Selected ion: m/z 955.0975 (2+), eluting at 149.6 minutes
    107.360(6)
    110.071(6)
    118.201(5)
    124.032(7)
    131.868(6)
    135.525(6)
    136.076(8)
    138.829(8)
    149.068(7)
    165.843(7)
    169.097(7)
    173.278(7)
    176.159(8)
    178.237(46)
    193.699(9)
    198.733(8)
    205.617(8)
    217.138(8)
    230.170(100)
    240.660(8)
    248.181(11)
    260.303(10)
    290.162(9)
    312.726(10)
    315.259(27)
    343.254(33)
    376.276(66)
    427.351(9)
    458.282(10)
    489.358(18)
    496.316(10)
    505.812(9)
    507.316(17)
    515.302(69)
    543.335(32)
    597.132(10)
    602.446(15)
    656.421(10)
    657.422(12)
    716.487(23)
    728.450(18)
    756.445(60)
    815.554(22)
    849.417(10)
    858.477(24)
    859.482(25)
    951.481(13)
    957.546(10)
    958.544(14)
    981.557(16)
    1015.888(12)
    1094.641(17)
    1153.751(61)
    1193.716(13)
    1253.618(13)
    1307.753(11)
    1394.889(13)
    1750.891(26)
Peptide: [TMT6plex]-IGDLQPQIVNLLK[TMT6plex] (near certain, 99%)
Mods: a TMT 6/10/11-plex tag on the N-terminus and a TMT 6/10/11-plex tag on K13; Chemical formula: C82[13C]8H155N19[15N]2O23; Theoretical neutral mass: 1908.1814 Da; Mass error: -0.5 ppm; Species: Felis catus; Neutral mass: 1908.180 Da
Ions assigned:
intact tag 230.170
a1 315.259
b1 343.254
y1 376.276
y2 489.358
b3 515.302
y3 602.446
y4 716.487
a5 728.450
b5 756.445
y5 815.554
b7 981.557
b8 1094.641
y8 1153.751
b9 1193.716
b10 1307.753
y10 1394.889

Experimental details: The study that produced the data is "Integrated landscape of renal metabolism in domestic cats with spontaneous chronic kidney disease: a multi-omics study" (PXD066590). In terms of species, the sample is from Felis catus. Sample details: material: kidney medulla. The sample was digested using trypsin. Acquired on Orbitrap Fusion Lumos.